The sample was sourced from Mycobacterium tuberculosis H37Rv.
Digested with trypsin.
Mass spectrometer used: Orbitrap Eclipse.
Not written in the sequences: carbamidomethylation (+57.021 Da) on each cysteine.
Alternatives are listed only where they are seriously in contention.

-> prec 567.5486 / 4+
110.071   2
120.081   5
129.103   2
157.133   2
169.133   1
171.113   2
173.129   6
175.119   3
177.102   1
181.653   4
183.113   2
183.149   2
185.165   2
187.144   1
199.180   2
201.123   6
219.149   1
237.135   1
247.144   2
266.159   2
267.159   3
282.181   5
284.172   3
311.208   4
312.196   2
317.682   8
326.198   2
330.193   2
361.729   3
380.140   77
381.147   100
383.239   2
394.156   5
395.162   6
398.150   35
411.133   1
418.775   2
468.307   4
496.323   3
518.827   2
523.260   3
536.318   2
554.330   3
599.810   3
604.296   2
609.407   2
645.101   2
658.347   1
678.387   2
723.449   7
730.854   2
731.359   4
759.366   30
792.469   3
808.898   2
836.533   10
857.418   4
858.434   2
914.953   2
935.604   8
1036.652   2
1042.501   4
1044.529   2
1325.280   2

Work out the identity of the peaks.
{"120.081": "immonium F", "171.113": "a2+", "175.119": "y1+", "312.196": "b3+", "317.682": "b6-NH3++", "326.198": "b6++", "523.260": "y4+", "536.318": "b5-H2O+", "554.330": "b5+", "599.810": "y9++", "730.854": "y11++", "759.366": "y12++", "808.898": "y13++", "857.418": "y14++", "1042.501": "y8+"}

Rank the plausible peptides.
1. TPIKNPVGFDRPQFFGQYR 99%
Likely also present: VTVLNLLVHK (2+, m/z 568.36): b2+ 201.123, y2+ 284.172, y3+ 383.239, y4+ 496.323, y5+ 609.407, y6+ 723.449, y7+ 836.533, y8+ 935.604, y9+ 1036.652